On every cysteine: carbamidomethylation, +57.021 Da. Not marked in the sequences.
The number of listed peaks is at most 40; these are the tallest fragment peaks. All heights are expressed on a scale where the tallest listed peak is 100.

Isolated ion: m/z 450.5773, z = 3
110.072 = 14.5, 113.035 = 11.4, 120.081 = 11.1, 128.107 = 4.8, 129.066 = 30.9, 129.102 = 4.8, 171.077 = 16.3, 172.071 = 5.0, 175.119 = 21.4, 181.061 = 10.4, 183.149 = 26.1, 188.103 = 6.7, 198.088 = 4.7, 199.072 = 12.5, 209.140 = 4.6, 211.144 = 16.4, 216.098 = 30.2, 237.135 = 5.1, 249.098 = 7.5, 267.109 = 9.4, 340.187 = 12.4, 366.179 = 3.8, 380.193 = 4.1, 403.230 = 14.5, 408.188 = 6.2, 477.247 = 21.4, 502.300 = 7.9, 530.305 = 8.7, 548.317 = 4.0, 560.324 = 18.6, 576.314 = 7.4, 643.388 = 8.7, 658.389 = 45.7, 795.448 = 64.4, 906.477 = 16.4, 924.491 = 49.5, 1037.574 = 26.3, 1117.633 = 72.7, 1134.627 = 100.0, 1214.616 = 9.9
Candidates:
1) TNPLEHVGVVER	confident
Mods: none; Calculated mass: 1348.7099 Da; Precursor error: +0.1 ppm; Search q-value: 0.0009; Specificity: one end was not made by the enzyme; Stretches of unproven order: T1-N2, V7-G8, V10-E11
Peaks accounted for:
110.072 = 14.5 = H immonium, 113.035 = 11.4 = n/a, 120.081 = 11.1 = n/a, 128.107 = 4.8 = n/a, 129.066 = 30.9 = n/a, 129.102 = 4.8 = n/a, 171.077 = 16.3 = n/a, 172.071 = 5.0 = n/a, 175.119 = 21.4 = y1, 181.061 = 10.4 = n/a, 183.149 = 26.1 = internal-PL-CO, 188.103 = 6.7 = a2, 198.088 = 4.7 = b2-H2O, 199.072 = 12.5 = b2-NH3, 209.140 = 4.6 = internal-HV-CO, 211.144 = 16.4 = internal-PL, 216.098 = 30.2 = b2, 237.135 = 5.1 = internal-HV, 249.098 = 7.5 = internal-EH-H2O, 267.109 = 9.4 = internal-EH, 340.187 = 12.4 = internal-PLE, 366.179 = 3.8 = internal-EHV, 380.193 = 4.1 = internal-LEH, 403.230 = 14.5 = y3, 408.188 = 6.2 = n/a, 477.247 = 21.4 = internal-PLEH, 502.300 = 7.9 = y4, 530.305 = 8.7 = n/a, 548.317 = 4.0 = n/a, 560.324 = 18.6 = n/a, 576.314 = 7.4 = internal-PLEHV, 643.388 = 8.7 = n/a, 658.389 = 45.7 = y6, 795.448 = 64.4 = y7, 906.477 = 16.4 = y8-H2O, 924.491 = 49.5 = y8, 1037.574 = 26.3 = y9, 1117.633 = 72.7 = n/a, 1134.627 = 100.0 = y10, 1214.616 = 9.9 = n/a

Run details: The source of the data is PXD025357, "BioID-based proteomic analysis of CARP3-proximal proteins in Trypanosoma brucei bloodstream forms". Species of origin: Trypanosoma brucei. The sample: material: cells; time: bloodstream form. Protease: trypsin. Acquired on Q Exactive. The software merged each recognised isotope cluster into one peak at charge 1.